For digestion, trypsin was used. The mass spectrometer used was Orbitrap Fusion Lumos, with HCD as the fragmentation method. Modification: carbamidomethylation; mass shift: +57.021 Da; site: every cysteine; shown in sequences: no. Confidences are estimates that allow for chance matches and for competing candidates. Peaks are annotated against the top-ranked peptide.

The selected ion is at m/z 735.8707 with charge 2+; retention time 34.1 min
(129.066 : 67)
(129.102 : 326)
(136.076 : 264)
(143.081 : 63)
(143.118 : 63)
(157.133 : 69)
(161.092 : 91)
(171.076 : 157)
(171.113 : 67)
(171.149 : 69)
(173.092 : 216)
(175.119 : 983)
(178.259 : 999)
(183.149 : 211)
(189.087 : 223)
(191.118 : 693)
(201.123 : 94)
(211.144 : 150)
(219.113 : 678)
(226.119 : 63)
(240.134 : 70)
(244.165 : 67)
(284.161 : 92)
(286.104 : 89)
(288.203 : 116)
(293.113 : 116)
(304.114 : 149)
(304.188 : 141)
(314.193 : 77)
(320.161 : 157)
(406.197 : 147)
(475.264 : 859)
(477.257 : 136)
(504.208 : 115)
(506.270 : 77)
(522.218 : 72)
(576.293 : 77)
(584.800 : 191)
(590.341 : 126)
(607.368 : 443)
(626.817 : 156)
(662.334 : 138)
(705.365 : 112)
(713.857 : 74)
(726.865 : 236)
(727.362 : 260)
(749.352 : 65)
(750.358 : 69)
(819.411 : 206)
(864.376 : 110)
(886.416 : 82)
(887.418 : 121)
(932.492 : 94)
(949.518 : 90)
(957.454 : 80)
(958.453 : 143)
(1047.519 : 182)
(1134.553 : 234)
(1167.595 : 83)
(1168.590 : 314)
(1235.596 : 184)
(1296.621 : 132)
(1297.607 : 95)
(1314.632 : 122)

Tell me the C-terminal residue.
R = arginine.

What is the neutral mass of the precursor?
1469.727 Da; that is (m/z − 1.00728) times 2.

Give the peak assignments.
175.119 y1+, 475.264 y7++, 191.118 a2+, 219.113 b2+, 607.368 y4+, 136.076 imm(Y), 727.362 p-NH3++, 726.865 p-H2O++, 1134.553 y9-NH3+, 189.087 internal-TS, 173.092 internal-AT, 819.411 y6-NH3+, 1235.596 y10-NH3+, 1047.519 y8-NH3+, 171.076 internal-TS-H2O, 320.161 b3+, 626.817 y10++, 304.114 internal-TSD, 662.334 y11++, 477.257 y3-NH3+, 1296.621 b11+, 590.341 y4-NH3+, 504.208 b5-H2O+, 705.365 y5-NH3+, 864.376 b8+, 932.492 y7-NH3+, 161.092 internal-TS-CO, 949.518 y7+, 286.104 internal-TSD-H2O, 576.293 y9++, 314.193 y2-NH3+, 522.218 b5+, 749.352 b7+

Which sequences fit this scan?
FATSDLNDLYRR - 99%

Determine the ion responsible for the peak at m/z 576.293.
At m/z 576.293 the ion is y9++, which denotes the last 9 residues (SDLNDLYRR), charge 2+.

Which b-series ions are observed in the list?
b2, b3, b5, b7, b8 and b11.